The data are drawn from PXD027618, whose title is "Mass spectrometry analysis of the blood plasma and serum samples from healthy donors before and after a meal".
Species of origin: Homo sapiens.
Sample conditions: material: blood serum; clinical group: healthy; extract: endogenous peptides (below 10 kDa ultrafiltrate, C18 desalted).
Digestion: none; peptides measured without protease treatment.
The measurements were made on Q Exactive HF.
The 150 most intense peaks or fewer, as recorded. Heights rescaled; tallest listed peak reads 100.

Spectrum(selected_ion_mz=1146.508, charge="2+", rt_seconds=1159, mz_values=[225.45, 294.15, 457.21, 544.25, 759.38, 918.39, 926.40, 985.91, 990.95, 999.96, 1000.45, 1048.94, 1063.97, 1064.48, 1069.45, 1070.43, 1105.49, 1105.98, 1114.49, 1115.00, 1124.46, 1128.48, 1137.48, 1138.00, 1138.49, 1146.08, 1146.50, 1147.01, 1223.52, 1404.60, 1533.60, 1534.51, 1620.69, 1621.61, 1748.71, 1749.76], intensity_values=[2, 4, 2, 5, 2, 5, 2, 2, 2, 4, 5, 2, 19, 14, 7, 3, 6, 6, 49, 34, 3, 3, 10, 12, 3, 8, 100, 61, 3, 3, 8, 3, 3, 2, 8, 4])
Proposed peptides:
- TSSTSYNRGDSTFESKSYKM(+15.99) 0.90
Modifications: oxidation on M20 | Elemental formula: C95H146N26O38S | Explained intensity: 89% | Cleavages seen: 8 of 19 | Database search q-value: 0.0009 | Protein match: Fibrinogen alpha chain (FGA, P02671) | Position in protein: 584-603 | Organism: Homo sapiens
Marked peaks: 294.15 [y2]; 457.21 [y3]; 544.25 [y4]; 759.38 [y6]; 918.39 [b17++]; 990.95 [b18-H2O++]; 999.96 [b18++]; 1000.45 [b18++ iso1]; 1063.97 [b19++]; 1064.48 [b19++ iso1]; 1069.45 [b10]; 1114.49 [precursor-CH4SO++]; 1115.00 [precursor-CH4SO++ iso1]; 1137.48 [precursor-H2O++]; 1138.00 [precursor-NH3++]; 1138.49 [precursor-NH3++ iso1]; 1146.50 [precursor++]; 1147.01 [precursor++ iso1]; 1223.52 [y10]; 1404.60 [b13]; 1533.60 [b14]; 1620.69 [b15]; 1748.71 [b16]